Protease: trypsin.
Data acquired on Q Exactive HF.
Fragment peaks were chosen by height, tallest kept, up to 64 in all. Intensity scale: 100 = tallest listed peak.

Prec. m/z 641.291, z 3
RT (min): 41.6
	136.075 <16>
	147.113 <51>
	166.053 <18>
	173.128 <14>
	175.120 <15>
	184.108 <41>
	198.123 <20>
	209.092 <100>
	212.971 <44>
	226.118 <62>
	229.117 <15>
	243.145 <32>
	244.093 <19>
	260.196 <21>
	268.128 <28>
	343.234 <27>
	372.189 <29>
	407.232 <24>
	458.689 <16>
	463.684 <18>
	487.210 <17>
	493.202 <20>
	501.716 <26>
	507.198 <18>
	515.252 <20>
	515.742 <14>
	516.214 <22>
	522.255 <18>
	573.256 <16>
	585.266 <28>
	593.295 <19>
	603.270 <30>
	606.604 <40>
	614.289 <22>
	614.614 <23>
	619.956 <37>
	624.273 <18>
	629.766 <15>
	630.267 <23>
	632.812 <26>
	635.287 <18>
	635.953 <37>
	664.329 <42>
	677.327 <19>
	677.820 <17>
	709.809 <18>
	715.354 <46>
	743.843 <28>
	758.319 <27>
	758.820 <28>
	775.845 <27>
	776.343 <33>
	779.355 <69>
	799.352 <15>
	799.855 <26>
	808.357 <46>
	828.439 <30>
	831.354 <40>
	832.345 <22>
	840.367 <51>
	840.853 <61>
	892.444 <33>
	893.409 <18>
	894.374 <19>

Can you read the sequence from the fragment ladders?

The neutral mass of the precursor (m/z 641.291, 3+) is 1920.851 Da.

Start at 19.018 (water plus a proton) and follow the y series from the C-terminus:
y1 147.113: +128.095 = K
y2 260.196: +113.083 = L/I
y3 407.232: +147.036 = M(+15.99)
y4 522.255: +115.023 = D
y5 593.295: +71.040 = A
y6 664.329: +71.034 = A
y7 779.355: +115.026 = D
y8 892.444: +113.089 = L/I
Step from the final y ion to the whole peptide (MH+): 1029.41 = a stretch that the mass alone does not identify

b ions, from the N-terminus, starting at a proton (1.007):
b2 243.145: +242.138 = perhaps E + L/I, or K + N (order unknown)
b3 372.189: +129.044 = E
b4 487.210: +115.021 = D

Between the cleavages of b 487.210 and y 892.444, by the precursor mass: 543.21 = a stretch that the mass alone does not identify

Combined: (242.138 Da)ED(543.21 Da)LDAADM(+15.99)LK. These steps give only the mass of each gap. Read L as L or I.

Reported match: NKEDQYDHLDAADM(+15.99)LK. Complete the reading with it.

Gap 242.138 -> NK (242.138)
Gap 543.21 -> QYDH (543.208)
Peptide mass: 1920.852 Da (calculated).

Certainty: 99%
Fragment assignments:
Imm-Y: 136.075
y1: 147.113
b2-NH3: 226.118
b2: 243.145
y2: 260.196
y3-CH4SO: 343.234
b3: 372.189
y3: 407.232
b4: 487.210
b8-NH3²⁺: 507.198
y9²⁺: 515.252
y4: 522.255
y5: 593.295
precursor-CH4SO³⁺: 619.956
b10²⁺: 629.766
b10²⁺ iso1: 630.267
precursor-H2O³⁺: 635.287
y6: 664.329
y12-NH3²⁺: 709.809
y13-CH4SO²⁺: 743.843
b13²⁺: 758.319
b13²⁺ iso1: 758.820
y13²⁺: 775.845
y13²⁺ iso1: 776.343
y7: 779.355
y8-CH4SO: 828.439
y14-H2O²⁺: 831.354
y14²⁺: 840.367
y8: 892.444